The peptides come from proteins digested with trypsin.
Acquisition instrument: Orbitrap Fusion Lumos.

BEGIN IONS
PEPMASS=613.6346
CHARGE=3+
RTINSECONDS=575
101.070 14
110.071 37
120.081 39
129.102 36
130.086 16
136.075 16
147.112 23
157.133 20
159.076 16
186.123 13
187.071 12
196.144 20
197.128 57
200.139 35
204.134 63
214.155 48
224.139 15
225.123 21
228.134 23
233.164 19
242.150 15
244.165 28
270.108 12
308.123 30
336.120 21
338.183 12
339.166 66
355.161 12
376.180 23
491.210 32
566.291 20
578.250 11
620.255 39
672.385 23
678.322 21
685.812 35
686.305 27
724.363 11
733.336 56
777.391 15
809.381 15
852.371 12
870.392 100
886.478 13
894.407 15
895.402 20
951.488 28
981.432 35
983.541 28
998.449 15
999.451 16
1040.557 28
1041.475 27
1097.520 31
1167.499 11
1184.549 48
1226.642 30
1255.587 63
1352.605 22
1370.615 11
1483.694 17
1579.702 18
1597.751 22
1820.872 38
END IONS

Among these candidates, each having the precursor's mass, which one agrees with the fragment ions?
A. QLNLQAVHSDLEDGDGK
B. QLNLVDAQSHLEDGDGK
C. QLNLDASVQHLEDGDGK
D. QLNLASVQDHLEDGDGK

C, QLNLDASVQHLEDGDGK. Matches among the b and y ions: 11 for A, 12 for B, 16 for C and 12 for D.

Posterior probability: 0.99
Annotated peaks:
ion	m/z
y1	147.112
y2	204.134
y4	376.180
y5	491.210
y6	620.255
y7	733.336
y8	870.392
y9	998.449
y10	1097.520
y11	1184.549
y12	1255.587
y13	1370.615
y13 2+	685.812
y14	1483.694
y15	1597.751
b2	242.150
y1-H2O	129.102
y1-NH3	130.086
y2-H2O	186.123
y9-NH3	981.432
y13-H2O	1352.605
b2-H2O	224.139
b2-NH3	225.123
b3-H2O	338.183
b3-NH3	339.166
b5-H2O	566.291
b7-H2O	724.363
b9-H2O	951.488
b15-H2O 2+	809.381
a1	101.070
a2	214.155
int AS	159.076
int DA	187.071
int LN-CO	200.139
int LN	228.134
immonium H	110.071
y9 M+1	999.451